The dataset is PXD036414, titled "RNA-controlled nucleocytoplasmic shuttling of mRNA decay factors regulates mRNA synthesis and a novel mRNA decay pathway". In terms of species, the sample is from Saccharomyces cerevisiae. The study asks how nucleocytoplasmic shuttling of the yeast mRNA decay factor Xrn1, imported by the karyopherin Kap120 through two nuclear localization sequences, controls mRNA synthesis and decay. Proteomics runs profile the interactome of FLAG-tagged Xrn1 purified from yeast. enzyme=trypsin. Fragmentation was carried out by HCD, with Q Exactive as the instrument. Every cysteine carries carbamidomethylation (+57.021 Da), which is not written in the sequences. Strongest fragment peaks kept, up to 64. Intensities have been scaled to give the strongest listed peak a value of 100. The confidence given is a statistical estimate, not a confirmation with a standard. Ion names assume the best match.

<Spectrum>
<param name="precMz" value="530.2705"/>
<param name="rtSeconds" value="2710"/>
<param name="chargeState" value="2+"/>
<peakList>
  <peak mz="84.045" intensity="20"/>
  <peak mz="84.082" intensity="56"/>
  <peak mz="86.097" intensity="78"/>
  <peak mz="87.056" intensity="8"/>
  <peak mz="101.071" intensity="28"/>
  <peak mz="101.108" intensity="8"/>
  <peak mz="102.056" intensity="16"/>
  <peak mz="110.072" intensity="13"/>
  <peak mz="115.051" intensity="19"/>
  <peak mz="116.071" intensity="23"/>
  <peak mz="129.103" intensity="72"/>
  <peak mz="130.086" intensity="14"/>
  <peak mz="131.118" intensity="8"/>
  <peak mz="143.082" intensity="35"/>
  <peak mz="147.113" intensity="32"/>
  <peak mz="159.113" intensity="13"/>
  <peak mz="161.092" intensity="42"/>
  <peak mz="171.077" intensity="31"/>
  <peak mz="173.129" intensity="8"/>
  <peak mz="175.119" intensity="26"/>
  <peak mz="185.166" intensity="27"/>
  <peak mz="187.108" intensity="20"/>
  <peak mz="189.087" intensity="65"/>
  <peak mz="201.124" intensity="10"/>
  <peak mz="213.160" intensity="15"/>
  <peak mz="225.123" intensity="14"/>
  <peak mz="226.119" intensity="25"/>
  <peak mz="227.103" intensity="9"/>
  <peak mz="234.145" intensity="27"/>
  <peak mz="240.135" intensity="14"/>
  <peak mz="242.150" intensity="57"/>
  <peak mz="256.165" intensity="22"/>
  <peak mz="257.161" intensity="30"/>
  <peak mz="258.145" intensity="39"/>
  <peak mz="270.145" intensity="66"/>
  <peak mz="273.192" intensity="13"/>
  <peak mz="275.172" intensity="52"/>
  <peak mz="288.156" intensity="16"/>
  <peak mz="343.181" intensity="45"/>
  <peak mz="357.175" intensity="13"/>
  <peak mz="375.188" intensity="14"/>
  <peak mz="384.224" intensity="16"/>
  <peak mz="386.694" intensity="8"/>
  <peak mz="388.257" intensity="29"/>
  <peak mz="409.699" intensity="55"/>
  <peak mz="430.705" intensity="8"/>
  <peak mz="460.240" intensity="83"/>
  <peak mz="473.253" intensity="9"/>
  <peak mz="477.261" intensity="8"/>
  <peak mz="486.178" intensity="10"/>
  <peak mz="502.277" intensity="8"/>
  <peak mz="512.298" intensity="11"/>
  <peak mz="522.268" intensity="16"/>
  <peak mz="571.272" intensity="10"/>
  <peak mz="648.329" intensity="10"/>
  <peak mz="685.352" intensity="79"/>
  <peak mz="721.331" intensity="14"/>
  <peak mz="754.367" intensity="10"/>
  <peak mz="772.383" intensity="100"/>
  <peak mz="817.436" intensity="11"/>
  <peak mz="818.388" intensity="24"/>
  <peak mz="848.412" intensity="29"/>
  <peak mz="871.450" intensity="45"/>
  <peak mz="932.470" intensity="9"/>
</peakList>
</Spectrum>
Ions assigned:
772.383	y7
460.240	y4
685.352	y6
129.103	y1-H2O
270.145	b3-H2O
189.087	b2
84.082	immonium K-NH3
343.181	y6^2+
871.450	y8
161.092	a2
147.113	y1
171.077	b2-H2O
101.071	immonium Q
234.145	y2
226.119	int(PQ)
187.108	int(VS)
84.045	immonium E-H2O
102.056	immonium E
288.156	b3
130.086	y1-NH3
375.188	b4
159.113	int(VS-CO)
357.175	b4-H2O
571.272	y5-NH3
754.367	y7-H2O
201.124	int(TV)
227.103	int(PE)
101.108	immonium K
386.694	y7^2+
173.129	int(TV-CO)
Proposed peptide: STVSPQPESK 0.99
Modifications: none | Molecular formula: C44H74N12O18 | Matched intensity: 56% | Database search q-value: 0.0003 | Measured neutral mass: 1058.526 Da